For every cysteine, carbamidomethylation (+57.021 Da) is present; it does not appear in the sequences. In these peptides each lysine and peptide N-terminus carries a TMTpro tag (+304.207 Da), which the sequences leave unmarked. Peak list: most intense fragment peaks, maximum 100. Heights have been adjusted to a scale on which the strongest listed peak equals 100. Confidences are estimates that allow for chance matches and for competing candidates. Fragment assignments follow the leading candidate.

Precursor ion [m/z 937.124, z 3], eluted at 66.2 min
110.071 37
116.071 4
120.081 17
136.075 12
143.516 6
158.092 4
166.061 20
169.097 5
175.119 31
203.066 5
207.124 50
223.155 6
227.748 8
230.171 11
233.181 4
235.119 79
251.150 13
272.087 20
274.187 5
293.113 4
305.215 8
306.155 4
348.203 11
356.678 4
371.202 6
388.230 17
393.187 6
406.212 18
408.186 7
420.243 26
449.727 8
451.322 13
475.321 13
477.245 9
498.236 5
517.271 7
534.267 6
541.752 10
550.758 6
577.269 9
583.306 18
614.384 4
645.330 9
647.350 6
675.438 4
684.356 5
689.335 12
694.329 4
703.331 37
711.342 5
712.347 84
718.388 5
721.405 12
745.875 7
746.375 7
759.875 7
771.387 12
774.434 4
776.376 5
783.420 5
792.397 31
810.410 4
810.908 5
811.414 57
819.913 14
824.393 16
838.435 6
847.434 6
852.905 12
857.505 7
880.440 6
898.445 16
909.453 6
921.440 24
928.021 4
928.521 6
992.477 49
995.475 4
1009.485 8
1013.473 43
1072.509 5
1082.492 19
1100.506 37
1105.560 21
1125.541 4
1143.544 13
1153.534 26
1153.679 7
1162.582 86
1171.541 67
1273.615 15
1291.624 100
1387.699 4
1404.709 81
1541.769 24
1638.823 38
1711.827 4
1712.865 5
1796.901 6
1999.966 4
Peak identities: 175.12 is y1 | 274.19 is y2 | 388.23 is y3 | 517.27 is y4 | 645.33 is y5 | 792.40 is y6 | 921.44 is y7 | 992.48 is y8 | 1105.56 is y9 | 1162.58 is y10 | 1291.62 is y11 | 1404.71 is y12 | 1541.77 is y13 | 771.39 is y13(2+) | 1638.82 is y14 | 819.91 is y14(2+) | 1796.90 is y16 | 420.24 is b1 | 583.31 is b2 | 712.35 is b3 | 811.41 is b4 | 898.45 is b5 | 1013.47 is b6 | 1100.51 is b7 | 1171.54 is b8 | 703.33 is b10(2+) | 759.88 is b11(2+) | 824.39 is b12(2+) | 852.91 is b13(2+) | 909.45 is b14(2+) | 1009.49 is b16(2+) | 158.09 is y1-NH3 | 371.20 is y3-NH3 | 1273.62 is y11-H2O | 810.91 is y14-H2O(2+) | 694.33 is b3-H2O | 880.44 is b5-H2O | 1082.49 is b7-H2O | 1153.53 is b8-H2O | 1999.97 is b16-H2O | 684.36 is a3 | 783.42 is a4 | 1072.51 is a7 | 1143.54 is a8 | 169.10 is AP internal | 203.07 is SD internal | 207.12 is PH-CO internal | 223.16 is HL-CO internal | 235.12 is PH internal | 251.15 is HL internal | 293.11 is YE internal | 306.16 is APH internal | 348.20 is PHL internal | 393.19 is SAPH internal | 477.25 is PHLE internal | 534.27 is PHLEG internal | 647.35 is PHLEGL internal | 110.07 is immonium H | 120.08 is immonium F | 136.08 is immonium Y | 305.22 is tag ion
Potential peptides:
* DYEVSDSAPHLEGLAEFQENVR (near certain, 99%)
Modified residues: only the fixed ones; Molecular formula: C116[13C]7H186N30[15N]2O43; Share of listed intensity explained: 82%; Cleavages seen: 21 of 21; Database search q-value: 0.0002; Taxon: Homo sapiens; Observed mass: 2808.350 Da

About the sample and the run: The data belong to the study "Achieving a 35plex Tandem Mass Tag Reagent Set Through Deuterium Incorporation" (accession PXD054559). organism=Homo sapiens. Sample conditions: material: cells. The protease here was trypsin. Tandem mass spectra were obtained by HCD.